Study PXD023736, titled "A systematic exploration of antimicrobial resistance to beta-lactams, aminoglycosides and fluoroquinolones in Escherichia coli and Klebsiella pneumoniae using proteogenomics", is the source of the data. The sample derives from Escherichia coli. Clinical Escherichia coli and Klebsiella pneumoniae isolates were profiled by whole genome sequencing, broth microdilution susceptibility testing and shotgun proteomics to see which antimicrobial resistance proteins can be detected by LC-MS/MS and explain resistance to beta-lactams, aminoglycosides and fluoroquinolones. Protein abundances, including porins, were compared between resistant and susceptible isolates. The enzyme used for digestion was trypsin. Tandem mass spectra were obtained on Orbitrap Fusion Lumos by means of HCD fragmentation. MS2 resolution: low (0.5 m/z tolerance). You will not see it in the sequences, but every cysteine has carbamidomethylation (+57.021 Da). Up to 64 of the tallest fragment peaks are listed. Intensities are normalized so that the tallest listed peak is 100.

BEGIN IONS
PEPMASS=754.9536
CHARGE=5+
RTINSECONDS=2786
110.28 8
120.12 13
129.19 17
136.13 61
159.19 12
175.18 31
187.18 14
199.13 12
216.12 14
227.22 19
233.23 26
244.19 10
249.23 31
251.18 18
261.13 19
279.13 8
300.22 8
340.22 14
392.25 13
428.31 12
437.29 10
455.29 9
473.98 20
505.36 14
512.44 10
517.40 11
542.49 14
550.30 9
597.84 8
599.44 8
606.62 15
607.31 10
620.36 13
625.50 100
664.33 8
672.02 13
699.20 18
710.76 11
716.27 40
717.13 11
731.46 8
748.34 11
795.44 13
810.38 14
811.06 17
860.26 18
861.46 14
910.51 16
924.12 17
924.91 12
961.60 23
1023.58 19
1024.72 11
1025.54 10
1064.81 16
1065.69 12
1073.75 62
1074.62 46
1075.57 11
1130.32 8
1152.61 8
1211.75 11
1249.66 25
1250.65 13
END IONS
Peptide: YLSQAGAGLMELDYLPSDKVYEDEHPNDDSSRR - 0.98
Modified residues: none
Elemental formula: C161H244N44O59S
Theoretical neutral mass: 3769.7166 Da
Mass error: +4.0 ppm
Explained intensity: 30%
Bond coverage: 10 of 32
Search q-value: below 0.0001
Protein match: LPS-assembly protein LptD (lptD, Q8XA13)
Location: 278-310
Taxon: Escherichia coli
Measured neutral mass: 3769.732 Da
Residues the ladder does not order: Y1-G8, L9-D13, P16-D18, K19-V20, Y21-E22, D23-E24, H25-D29, S30-R32
Fragment annotation: Imm-H (110.28), Imm-Y (136.13), y1 (175.18), a2 (249.23), y4 (505.36), y9^2 (542.49), y5 or b6 (620.36), y11^2 (664.33), y18^3 (716.27), b8 (748.34), y13^2 (810.38), y15^2 (924.12), y18^2 (1073.75), y19^2 (1130.32), y20^2 (1211.75)